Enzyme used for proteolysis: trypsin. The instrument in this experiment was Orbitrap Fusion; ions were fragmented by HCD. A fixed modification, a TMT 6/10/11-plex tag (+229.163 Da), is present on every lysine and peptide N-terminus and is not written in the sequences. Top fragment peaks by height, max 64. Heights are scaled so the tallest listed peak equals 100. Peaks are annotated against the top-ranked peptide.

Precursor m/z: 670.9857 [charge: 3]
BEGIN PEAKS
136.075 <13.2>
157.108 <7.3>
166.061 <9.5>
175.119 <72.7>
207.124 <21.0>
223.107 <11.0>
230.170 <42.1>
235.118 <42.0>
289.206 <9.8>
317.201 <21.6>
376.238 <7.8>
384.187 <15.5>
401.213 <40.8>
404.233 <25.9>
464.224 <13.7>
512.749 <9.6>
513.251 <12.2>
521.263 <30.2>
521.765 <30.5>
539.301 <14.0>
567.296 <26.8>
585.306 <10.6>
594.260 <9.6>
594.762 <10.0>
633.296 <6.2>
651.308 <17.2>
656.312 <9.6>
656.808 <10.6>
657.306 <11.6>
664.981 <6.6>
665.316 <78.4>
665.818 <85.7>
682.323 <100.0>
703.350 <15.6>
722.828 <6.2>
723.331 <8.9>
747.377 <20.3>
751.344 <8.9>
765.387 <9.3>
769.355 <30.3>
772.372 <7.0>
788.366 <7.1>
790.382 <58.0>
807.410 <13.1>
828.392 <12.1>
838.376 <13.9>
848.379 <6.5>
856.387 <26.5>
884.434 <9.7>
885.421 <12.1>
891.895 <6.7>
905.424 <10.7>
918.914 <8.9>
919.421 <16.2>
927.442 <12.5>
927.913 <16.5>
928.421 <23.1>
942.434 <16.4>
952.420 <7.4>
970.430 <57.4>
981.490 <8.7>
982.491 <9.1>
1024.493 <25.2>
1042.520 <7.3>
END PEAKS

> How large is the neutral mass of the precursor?
2009.935 Da, the result of (m/z minus 1.00728) times 3.

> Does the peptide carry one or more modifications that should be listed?
No modification to report.

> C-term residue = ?
Arginine, i.e. R.

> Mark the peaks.
m/z 175.119: y1
m/z 401.213: y3
m/z 807.410: y6
m/z 521.263: y8^2+
m/z 665.316: y11^2+
m/z 722.828: y12^2+
m/z 317.201: b1
m/z 404.233: b2
m/z 567.296: b3
m/z 682.323: b4
m/z 769.355: b5
m/z 856.387: b6
m/z 970.430: b7
m/z 918.914: b14^2+
m/z 157.108: y1-H2O
m/z 384.187: y3-NH3
m/z 703.350: y5-NH3
m/z 790.382: y6-NH3
m/z 927.442: y7-NH3
m/z 464.224: y7-NH3^2+
m/z 1024.493: y8-NH3
m/z 512.749: y8-NH3^2+
m/z 656.312: y11-H2O^2+
m/z 656.808: y11-NH3^2+
m/z 751.344: b5-H2O
m/z 838.376: b6-H2O
m/z 952.420: b7-H2O
m/z 594.260: b9-NH3^2+
m/z 289.206: a1
m/z 376.238: a2
m/z 539.301: a3
m/z 828.392: a6
m/z 942.434: a7
m/z 664.981: parent-H2O^3+
m/z 207.124: int PH-CO
m/z 235.118: int PH
m/z 136.075: immonium Y
m/z 230.170: intact tag
m/z 513.251: y8-NH3^2+ M+1
m/z 521.765: y8^2+ M+1
m/z 594.762: b9-NH3^2+ M+1
m/z 657.306: y11-NH3^2+ M+1
m/z 665.818: y11^2+ M+1
m/z 723.331: y12^2+ M+1
m/z 919.421: b14^2+ M+1

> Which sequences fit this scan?
SSYDSSNPHSYRPER
Confidence: very high

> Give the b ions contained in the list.
b1, b2, b3, b4, b5, b6, b7 and b14.

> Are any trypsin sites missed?
None were missed.

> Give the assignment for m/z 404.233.
m/z 404.233 is labelled b2, which refers to the first 2 residues (SS), charge 1+.

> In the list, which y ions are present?
y1, y3, y6, y8, y11 and y12.